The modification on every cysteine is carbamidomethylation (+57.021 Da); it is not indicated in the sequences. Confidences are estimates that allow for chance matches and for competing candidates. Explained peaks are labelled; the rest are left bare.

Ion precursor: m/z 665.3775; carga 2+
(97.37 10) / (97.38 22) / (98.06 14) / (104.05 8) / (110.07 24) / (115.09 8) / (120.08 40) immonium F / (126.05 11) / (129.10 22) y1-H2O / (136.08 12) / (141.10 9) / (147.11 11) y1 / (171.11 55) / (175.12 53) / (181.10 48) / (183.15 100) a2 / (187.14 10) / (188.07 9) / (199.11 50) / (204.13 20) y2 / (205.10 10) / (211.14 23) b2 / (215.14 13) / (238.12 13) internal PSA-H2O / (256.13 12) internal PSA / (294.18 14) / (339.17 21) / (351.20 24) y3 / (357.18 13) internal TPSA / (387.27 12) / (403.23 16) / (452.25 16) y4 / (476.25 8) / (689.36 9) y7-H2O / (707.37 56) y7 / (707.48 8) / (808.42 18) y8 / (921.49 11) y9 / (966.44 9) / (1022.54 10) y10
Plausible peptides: {"PLPTLTPSATFGK": 0.99}
Molecular formula: C62H100N14O18; Theoretical neutral mass: 1328.7340 Da; Error: +4.8 ppm; Explained intensity: 47%; Bonds covered: 9 of 12; Neutral mass: 1328.740 Da; Peptide ends: one end was not made by the enzyme; Order not shown by the fragments: P1-L2, P7-A9

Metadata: Sample organism: Chlamydomonas reinhardtii. Isolated cilia lysed in Tris/SDS buffer with sonication, 60 µg protein digested with trypsin and desalted; nano-LC on a 50 cm C18 column, Q Exactive HF, in-source collision-induced dissociation MS/MS for N-glycopeptide identification. Conditions of this sample: strain: M32; genotype: wild type; material: isolated cilia. For digestion, trypsin was used. Measured on Q Exactive HF (HCD).